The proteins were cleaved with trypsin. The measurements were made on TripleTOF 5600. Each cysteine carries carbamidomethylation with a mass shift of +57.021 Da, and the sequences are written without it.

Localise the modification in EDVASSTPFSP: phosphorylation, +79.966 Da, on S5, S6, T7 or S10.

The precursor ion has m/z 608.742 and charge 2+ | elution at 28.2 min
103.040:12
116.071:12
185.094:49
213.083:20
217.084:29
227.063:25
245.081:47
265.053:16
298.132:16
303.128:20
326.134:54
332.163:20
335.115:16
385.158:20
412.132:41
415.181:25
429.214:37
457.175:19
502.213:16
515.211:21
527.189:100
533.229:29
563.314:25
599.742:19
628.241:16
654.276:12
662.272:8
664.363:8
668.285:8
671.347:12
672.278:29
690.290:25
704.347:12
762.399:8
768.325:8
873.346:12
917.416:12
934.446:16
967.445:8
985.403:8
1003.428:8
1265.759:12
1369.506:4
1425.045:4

Position of the modification: S10. Written out: EDVASSTPFS(ph)P. Supporting ion data: y(4) at 527.189 and b(7) at 690.290. Fit: S10, not T7. The fragment evidence, y(4) at 527.189, y(5) at 628.241 and b(7) at 690.290, agrees with S10 but not with S6. On the basis of b(5) at 502.213, y(4) at 527.189 and b(7) at 690.290, the site that fits is S10, not S5.

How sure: very strong
Assignments:
  116.071 y(1)
  185.094 y(2)-98
  217.084 a(2)
  227.063 b(2)-18
  245.081 b(2)
  265.053 y(2)-18
  326.134 b(3)-18
  332.163 y(3)-98
  412.132 y(3)-18
  415.181 b(4)
  429.214 y(4)-98
  502.213 b(5)
  527.189 y(4)
  599.742 precursor-18^2
  628.241 y(5)
  672.278 b(7)-18
  690.290 b(7)
  873.346 y(8)
  1003.428 b(10)-98